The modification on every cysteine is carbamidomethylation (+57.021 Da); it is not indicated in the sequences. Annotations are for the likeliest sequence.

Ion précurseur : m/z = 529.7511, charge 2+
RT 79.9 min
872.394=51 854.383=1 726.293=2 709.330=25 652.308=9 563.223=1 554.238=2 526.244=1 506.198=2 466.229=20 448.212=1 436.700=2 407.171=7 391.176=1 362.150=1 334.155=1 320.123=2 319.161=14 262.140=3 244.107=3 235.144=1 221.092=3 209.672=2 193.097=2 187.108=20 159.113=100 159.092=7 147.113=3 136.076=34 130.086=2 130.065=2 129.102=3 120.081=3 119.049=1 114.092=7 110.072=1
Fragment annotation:
147.113,y1 +K
262.140,y2 +D
319.161,y3 +G
466.229,y4 +F
652.308,y5 +W
709.330,y6 +G
872.394,y7 +Y
436.700,y7++
187.108,b2 +SV
129.102,y1-H2O
130.086,y1-NH3
854.383,y7-H2O
159.113,a2
193.097,internal YG-CO
221.092,internal YG
244.107,internal GW
320.123,internal FGD
334.155,internal WF
391.176,internal GWF
407.171,internal YGW
554.238,internal YGWF
120.081,imm(F)
136.076,imm(Y)
159.092,imm(W)
Candidates: {"SVYGWFGDK": "99%"}
PTMs: none | Calculated monoisotopic mass: 1057.4869 Da | Precursor mass error: +0.7 ppm | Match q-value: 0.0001 | Order not shown by the fragments: S1-V2

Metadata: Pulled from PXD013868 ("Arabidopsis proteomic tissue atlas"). Derived from Arabidopsis thaliana. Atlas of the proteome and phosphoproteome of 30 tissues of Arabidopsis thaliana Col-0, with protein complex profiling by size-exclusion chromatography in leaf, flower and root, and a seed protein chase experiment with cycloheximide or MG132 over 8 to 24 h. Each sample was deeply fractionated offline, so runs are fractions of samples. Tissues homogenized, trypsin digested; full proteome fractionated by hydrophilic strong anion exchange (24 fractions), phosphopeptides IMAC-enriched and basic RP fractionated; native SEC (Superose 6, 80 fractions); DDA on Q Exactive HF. Enzyme: trypsin. Note that the data were acquired on Q Exactive HF with HCD fragmentation.